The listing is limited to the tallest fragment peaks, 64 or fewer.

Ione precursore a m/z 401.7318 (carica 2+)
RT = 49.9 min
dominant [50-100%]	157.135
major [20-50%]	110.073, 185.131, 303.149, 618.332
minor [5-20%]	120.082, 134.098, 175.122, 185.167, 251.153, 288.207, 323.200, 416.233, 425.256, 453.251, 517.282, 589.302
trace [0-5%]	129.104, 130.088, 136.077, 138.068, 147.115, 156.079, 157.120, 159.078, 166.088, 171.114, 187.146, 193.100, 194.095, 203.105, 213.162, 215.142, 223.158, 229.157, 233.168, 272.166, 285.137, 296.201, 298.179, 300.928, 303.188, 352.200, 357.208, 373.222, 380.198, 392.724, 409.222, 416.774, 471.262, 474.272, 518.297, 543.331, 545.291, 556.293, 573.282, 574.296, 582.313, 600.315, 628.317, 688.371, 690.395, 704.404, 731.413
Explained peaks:
  166.088 y1
  303.149 y2
  416.233 y3
  517.282 y4
  618.332 y5
  731.413 y6
  185.131 b2
  285.137 y2-H2O
  600.315 y5-H2O
  357.208 y6-H2O++
  157.135 a2
  392.724 prec-H2O++
  187.146 internal IT-CO
  203.105 internal TT
  215.142 internal IT
  223.158 internal LH-CO
  251.153 internal LH
  352.200 internal TLH
  453.251 internal TTLH
  110.073 immonium H
  120.082 immonium F
Assignment: AITTLHF (prob. 99%)
Modifications: none | Elemental formula: C38H59N9O10 | Theoretical neutral mass: 801.4385 Da | Error: +13.1 ppm | Measured neutral mass: 801.449 Da | Termini: one end was not made by the enzyme | Residues the ladder does not order: none

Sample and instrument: Sample details: material: bacterial cells; medium: meat simulation medium; time: exponential growth phase. The digestion used trypsin. Precursors were fragmented using HCD; instrument: Q Exactive HF-X.